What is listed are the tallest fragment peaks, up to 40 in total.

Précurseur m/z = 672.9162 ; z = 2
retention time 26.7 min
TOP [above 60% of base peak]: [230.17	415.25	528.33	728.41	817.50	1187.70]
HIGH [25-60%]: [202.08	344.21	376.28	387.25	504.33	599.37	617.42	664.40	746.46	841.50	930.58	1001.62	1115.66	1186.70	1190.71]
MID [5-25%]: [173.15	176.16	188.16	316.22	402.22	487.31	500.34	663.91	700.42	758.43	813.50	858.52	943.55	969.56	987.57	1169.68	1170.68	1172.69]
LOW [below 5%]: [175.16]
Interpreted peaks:
ion	m/z
y1 +K[TMT6plex]	376.28
y2 +Q	504.33
y3 +I	617.42
y4 +E	746.46
y5 +A	817.50
y6 +I	930.58
y7 +A	1001.62
b1 +[TMT6plex]-N	344.21
b2 +A	415.25
b3 +I	528.33
b4 +A	599.37
b5 +E	728.41
b6 +I	841.50
b7 +Q	969.56
y2-NH3	487.31
a1	316.22
a2	387.25
a3	500.34
a5	700.42
a6	813.50
prec-H2O 2+	663.91
prec-NH3 2+	664.40
intact tag	230.17
Top hit: [TMT6plex]-NAIAEIQK[TMT6plex]
Match probability: 99%
Mods: a TMT 6/10/11-plex tag on the N-terminus and a TMT 6/10/11-plex tag on K8; Cleavages seen: 7 of 7; Observed mass: 1343.818 Da; Order not fixed by the main ion series: none

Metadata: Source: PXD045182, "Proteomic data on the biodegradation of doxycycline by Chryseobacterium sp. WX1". The sample was obtained from Chryseobacterium sp. P567. The sample: strain: WX1; material: cells; time: 24 h; medium: doxycycline degradation medium. Proteins were digested with trypsin. The measurements used Orbitrap Exploris 480 as the mass spectrometer and HCD for fragmentation.